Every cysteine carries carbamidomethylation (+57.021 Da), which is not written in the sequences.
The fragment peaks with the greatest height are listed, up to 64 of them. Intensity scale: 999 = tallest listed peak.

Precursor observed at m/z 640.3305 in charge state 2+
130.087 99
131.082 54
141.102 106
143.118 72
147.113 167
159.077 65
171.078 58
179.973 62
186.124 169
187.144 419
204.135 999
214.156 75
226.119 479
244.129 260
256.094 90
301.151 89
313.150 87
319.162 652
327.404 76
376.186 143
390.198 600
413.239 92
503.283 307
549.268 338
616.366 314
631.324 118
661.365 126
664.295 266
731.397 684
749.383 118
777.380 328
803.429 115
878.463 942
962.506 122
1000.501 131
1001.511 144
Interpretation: ASDKFDIIADGK
Estimated probability: 99%
PTMs: none
Mass error: +0.7 ppm
Matched intensity: 77%
Bond coverage: 9 of 11
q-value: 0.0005
Protein match: Titin (Ttn, A2ASS6)
Measured neutral mass: 1278.646 Da
Fragment ions:
ion	m/z
y1 +K	147.113
y2 +G	204.135
y3 +D	319.162
y4 +A	390.198
y5 +I	503.283
y6 +I	616.366
y7 +D	731.397
y8 +F	878.463
b2 +AS	159.077
b5 +DKF	549.268
b6 +D	664.295
b7 +I	777.380
y1-NH3	130.087
y2-H2O	186.124
y3-H2O	301.151
b3-H2O	256.094
a2	131.082
a7	749.383
precursor-H2O++	631.324
internal DK	244.129
internal FDI	376.186
internal DIIA	413.239

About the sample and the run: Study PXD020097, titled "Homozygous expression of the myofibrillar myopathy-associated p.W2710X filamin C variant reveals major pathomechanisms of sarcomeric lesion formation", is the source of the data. Source organism: Mus musculus. Conditions of this sample: material: soleus muscle fiber sarcoplasm, laser-microdissected; extract: tryptic digest. Protein digestion was performed with trypsin. Spectra were acquired on Q Exactive.